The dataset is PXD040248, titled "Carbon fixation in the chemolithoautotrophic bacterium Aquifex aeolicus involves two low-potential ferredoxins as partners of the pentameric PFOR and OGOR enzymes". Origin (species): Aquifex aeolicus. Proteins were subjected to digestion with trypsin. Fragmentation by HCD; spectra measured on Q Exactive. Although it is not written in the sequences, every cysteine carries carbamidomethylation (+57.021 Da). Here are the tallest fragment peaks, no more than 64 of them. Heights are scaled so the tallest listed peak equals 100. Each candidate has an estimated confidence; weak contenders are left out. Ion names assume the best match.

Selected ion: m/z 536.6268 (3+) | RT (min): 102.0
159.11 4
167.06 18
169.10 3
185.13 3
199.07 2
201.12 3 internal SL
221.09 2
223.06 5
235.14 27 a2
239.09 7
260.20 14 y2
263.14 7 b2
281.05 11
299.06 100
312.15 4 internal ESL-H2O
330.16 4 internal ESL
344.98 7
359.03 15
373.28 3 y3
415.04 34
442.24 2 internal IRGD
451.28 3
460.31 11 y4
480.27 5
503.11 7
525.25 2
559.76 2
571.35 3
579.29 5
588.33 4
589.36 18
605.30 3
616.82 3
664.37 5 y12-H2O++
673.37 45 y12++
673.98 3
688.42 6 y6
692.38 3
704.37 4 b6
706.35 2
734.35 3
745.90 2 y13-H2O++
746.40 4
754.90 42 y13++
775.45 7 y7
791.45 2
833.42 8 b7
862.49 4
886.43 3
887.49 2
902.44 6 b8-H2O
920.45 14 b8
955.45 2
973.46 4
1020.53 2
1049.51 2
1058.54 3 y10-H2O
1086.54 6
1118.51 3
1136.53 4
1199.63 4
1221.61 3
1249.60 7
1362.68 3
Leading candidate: VYIRGDESVESLLK
Posterior probability: 0.99
Molecular formula: C71H118N18O24
Calculated mass: 1606.8566 Da
Precursor error: +1.2 ppm
Share of listed intensity explained: 40%
Cleavages seen: 8 of 13
Taxon: Aquifex aeolicus
Observed mass: 1606.859 Da
Stretches of unproven order: I3-D6, V9-E10, L13-K14